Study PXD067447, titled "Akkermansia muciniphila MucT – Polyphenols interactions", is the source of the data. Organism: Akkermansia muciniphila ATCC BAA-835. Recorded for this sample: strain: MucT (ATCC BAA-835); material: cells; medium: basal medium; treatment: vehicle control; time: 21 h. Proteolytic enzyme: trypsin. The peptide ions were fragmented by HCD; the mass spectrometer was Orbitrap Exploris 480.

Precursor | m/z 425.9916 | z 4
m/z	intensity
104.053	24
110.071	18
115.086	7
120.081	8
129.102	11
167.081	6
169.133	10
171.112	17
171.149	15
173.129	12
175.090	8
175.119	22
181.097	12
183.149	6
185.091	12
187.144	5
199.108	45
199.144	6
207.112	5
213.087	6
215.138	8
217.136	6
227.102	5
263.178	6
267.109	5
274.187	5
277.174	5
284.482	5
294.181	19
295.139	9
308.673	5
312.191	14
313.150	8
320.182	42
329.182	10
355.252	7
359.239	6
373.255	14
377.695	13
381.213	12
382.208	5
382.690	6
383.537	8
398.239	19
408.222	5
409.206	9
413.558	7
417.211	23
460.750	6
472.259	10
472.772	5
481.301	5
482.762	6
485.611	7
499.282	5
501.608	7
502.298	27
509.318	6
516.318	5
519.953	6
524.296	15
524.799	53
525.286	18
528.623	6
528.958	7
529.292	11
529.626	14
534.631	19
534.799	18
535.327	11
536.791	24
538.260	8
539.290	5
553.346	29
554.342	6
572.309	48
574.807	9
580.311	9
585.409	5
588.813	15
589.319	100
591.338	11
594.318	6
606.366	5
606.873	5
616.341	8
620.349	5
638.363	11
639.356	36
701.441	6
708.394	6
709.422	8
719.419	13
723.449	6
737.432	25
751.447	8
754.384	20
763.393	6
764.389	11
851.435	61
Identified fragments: y1 +R at 175.119, y2 +V at 274.187, y3 +V at 373.255, y4 +E at 502.298, y5 +H at 639.356, y5 2+ at 320.182, y6 +D at 754.384, y6 2+ at 377.695, y7 +P at 851.435, y7 3+ at 284.482, y8 2+ +I at 482.762, y10 2+ +PS at 574.807, y10 3+ at 383.537, y13 3+ +RPT at 501.608, y14 3+ +V at 534.631, b2 +VV at 199.144, b5 +RPT at 553.346, b5 2+ at 277.174, b7 +PS at 737.432, y7-H2O 2+ at 417.211, b7-H2O at 719.419, a2 at 171.149, imm H at 110.071
Peptide candidates:
1. VVRPTPSIPDHEVVR | firm
Modified residues: none
Precursor error: +0.2 ppm
Explained intensity: 32%
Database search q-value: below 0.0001
Taxon: Akkermansia muciniphila
Residues the ladder does not order: R3-T5, P6-S7